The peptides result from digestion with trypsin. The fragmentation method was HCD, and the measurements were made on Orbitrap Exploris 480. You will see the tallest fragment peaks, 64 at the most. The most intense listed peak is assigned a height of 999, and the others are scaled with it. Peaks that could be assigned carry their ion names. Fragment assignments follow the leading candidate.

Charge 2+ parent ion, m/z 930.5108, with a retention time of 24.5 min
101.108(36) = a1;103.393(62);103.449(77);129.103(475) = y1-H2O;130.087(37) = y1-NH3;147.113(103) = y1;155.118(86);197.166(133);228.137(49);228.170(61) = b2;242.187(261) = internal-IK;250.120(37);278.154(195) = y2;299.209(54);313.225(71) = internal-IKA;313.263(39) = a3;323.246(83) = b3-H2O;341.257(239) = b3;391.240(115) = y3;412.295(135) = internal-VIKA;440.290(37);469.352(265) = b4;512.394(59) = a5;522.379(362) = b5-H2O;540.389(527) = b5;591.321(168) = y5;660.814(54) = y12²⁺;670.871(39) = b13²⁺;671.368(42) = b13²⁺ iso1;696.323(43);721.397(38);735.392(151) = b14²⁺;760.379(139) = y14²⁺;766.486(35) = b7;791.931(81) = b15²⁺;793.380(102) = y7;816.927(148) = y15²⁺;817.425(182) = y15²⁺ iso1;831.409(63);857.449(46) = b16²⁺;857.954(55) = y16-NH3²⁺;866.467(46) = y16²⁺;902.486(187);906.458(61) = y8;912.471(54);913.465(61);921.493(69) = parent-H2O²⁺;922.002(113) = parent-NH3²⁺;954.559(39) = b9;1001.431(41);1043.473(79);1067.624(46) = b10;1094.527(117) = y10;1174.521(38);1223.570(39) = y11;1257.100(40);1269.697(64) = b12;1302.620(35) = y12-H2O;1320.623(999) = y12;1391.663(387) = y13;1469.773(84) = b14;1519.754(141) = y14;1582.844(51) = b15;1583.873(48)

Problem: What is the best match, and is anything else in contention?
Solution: KVIKAPEGMLSDAEIMK, confident, 99%

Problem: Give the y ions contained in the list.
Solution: y1, y2, y3, y5, y7, y8, y10, y11, y12, y13, y14, y15 and y16.

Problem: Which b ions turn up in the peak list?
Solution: b2, b3, b4, b5, b7, b9, b10, b12, b13, b14, b15 and b16.

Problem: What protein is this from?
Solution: Tungsten-containing formylmethanofuran dehydrogenase 2 subunit B (fwdB, Q6LWL8, Methanococcus maripaludis), residues 408 to 424.